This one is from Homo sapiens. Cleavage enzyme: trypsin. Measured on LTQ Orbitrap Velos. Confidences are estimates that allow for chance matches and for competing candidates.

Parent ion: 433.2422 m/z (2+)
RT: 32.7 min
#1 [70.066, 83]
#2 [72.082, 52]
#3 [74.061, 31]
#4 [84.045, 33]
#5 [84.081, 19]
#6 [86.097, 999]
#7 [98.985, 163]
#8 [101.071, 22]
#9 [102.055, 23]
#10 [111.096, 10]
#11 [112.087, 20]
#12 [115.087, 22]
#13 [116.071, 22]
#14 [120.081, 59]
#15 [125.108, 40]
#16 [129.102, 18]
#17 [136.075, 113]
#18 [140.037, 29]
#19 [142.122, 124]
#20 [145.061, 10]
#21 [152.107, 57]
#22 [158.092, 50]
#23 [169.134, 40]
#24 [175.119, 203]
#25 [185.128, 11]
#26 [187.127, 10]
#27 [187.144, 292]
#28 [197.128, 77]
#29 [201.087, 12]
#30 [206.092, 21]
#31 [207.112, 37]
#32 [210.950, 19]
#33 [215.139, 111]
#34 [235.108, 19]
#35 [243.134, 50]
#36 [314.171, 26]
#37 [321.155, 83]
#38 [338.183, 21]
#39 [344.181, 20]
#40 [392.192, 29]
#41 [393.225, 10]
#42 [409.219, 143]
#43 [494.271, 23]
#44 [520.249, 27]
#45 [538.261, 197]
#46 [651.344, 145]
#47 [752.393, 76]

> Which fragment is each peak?
175.12,y1 +R
338.18,y2 +Y
409.22,y3 +A
538.26,y4 +E
651.34,y5 +I
752.39,y6 +T
215.14,b2 +LT
158.09,y1-NH3
321.16,y2-NH3
392.19,y3-NH3
520.25,y4-H2O
197.13,b2-H2O
187.14,a2
201.09,int(EA)
207.11,int(AY-CO)
235.11,int(AY)
243.13,int(IE)
314.17,int(IEA)
344.18,int(TIE)
74.06,imm. T
84.05,imm. E-H2O
86.10,imm. L/I
102.06,imm. E
112.09,imm. R-NH3
136.08,imm. Y

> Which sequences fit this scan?
LTIEAYR
Certainty: 99%